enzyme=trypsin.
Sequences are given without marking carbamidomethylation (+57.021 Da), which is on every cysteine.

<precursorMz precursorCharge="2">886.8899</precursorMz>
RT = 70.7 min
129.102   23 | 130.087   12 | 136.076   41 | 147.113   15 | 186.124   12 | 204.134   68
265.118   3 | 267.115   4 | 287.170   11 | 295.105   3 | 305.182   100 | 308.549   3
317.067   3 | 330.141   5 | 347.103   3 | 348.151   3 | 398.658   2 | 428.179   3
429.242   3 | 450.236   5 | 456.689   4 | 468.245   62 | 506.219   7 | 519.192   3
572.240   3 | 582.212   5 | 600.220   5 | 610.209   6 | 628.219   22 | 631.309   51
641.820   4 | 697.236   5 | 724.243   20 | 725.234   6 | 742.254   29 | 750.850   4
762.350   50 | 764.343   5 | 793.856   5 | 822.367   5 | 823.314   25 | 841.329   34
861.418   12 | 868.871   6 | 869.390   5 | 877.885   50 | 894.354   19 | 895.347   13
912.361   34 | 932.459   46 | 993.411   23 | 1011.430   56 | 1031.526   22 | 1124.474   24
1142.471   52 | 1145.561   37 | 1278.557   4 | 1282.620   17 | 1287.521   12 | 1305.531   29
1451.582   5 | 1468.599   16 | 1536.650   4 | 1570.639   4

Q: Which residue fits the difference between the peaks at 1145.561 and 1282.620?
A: A difference of 137.059 is observed; it matches histidine (H), residue mass 137.059.

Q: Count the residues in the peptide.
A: Its length is 16 residues.

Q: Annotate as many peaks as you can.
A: y1 +K (147.113); y2 +G (204.134); y3 +T (305.182); y4 +Y (468.245); y5 +Y (631.309); y6 +M (762.350); y7 +V (861.418); y8 +A (932.459); y9 +V (1031.526); y10 +N (1145.561); y11 +H (1282.620); y11 2+ (641.820); y14 2+ +SGC (793.856); y15 2+ +G (822.367); b6 (628.219); b7 +N (742.254); b8 +V (841.329); b9 +A (912.361); b9 2+ (456.689); b10 +V (1011.430); b10 2+ (506.219); b11 +M (1142.471); b12 +Y (1305.531); b13 +Y (1468.599); y1-H2O (129.102); y1-NH3 (130.087); y2-H2O (186.124); y3-H2O (287.170); y4-H2O (450.236); b6-H2O (610.209); b7-H2O (724.243); b7-NH3 (725.234); b8-H2O (823.314); b9-H2O (894.354); b9-NH3 (895.347); b10-H2O (993.411); b11-H2O (1124.474); b12-H2O (1287.521); b13-NH3 (1451.582); a6 (600.220); precursor-H2O 2+ (877.885); internal YT (265.118); internal YYT (428.179); immonium Y (136.076)

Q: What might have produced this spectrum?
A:
  EGSGCHNVAVMYYTGK (confident)